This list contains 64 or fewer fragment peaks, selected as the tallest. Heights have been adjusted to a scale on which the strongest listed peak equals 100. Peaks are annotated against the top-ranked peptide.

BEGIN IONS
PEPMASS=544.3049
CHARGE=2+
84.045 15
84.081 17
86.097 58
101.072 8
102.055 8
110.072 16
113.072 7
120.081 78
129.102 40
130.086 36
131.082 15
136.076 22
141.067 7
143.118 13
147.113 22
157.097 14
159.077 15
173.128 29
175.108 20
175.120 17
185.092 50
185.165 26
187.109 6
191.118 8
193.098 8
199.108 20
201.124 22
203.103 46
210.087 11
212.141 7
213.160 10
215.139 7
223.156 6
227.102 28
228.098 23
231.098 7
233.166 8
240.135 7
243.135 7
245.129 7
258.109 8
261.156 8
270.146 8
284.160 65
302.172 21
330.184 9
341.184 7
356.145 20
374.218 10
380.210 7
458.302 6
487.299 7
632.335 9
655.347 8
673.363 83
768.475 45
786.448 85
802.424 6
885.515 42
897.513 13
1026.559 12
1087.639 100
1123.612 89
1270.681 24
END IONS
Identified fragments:
84.045,immonium E-H2O
86.097,immonium L/I
101.072,immonium Q
102.055,immonium E
175.108,a2
175.120,y1
185.092,b2-H2O
203.103,b2
284.160,b3-H2O
302.172,b3
374.218,y3
487.299,y4
655.347,y6-H2O
673.363,y6
786.448,y7
885.515,y8
Proposed peptide: TTVIEGLAQR
Chance of being right: 90%
PTMs: none; Chemical formula: C46H82N14O16; Monoisotopic mass: 1086.6033 Da; Error: -7.4 ppm; Cleavages seen: 6 of 9; Protein: Clp R domain-containing protein (BJF96_g1739, A0A2J8CNB6); Organism: Verticillium dahliae; Order not fixed by the main ion series: E5-G6, A8-Q9

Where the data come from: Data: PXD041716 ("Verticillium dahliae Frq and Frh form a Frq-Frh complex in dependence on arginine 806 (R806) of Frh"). The sample was taken from Verticillium dahliae JR2. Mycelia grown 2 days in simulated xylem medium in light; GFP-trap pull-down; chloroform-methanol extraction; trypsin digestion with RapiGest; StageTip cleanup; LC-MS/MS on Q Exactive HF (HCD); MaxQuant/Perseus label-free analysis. Sample conditions: strain: JR2; material: mycelium; medium: simulated xylem medium; time: 2 days; extract: GFP pull-down eluate. The digest was prepared with trypsin. Data acquired on Q Exactive HF. Peaks come from MaxQuant's processed lists, in which most multiply charged fragments are given as 1+.